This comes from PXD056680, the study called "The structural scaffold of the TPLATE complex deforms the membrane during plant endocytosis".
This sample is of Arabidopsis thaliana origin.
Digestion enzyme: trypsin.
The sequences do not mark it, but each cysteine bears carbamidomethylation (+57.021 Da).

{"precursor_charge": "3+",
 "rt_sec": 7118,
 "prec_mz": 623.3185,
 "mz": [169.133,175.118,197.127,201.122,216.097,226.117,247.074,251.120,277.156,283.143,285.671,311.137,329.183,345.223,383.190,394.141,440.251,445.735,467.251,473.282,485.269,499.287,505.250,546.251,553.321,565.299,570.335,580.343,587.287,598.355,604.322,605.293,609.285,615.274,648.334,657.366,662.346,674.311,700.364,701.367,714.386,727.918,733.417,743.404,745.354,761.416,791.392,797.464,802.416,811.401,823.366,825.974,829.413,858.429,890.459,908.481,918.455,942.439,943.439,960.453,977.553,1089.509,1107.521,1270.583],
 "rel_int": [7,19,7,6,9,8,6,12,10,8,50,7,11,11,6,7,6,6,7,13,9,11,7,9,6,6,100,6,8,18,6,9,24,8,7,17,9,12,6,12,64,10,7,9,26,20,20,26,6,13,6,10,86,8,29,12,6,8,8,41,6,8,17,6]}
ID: VGLSGALYFMDGSPQAVR (prob. 99%)
Modifications: none
Formula: C83H130N22O25S
Calculated monoisotopic mass: 1866.9298 Da
Mass error: +2.1 ppm
Matched intensity: 64%
Backbone bonds with an ion: 11 of 17
Precursor neutral mass: 1866.934 Da
Order not fixed by the main ion series: V1-A6, A16-V17
Ions assigned: 570.335 is y5, 829.413 is y8, 714.386 is y7, 285.671 is y5(2+), 960.453 is y9, 761.416 is b8, 175.118 is y1, 598.355 is b7, 1107.521 is y10, 657.366 is y6, 811.401 is y8-18, 473.282 is y4, 908.481 is b9, 345.223 is y3, 329.183 is y6(2+), 277.156 is y5-17(2+), 485.269 is b6, 743.404 is b8-18, 216.097 is SGA internal, 226.117 is PQ internal, 1089.509 is y10-18, 283.143 is YF-28 internal, 943.439 is y9-18 isotope, 942.439 is y9-18, 311.137 is YF internal, 733.417 is a8, 394.141 is FMD internal, 247.074 is MD internal, 201.122 is LS internal, 1270.583 is y11, 580.343 is b7-18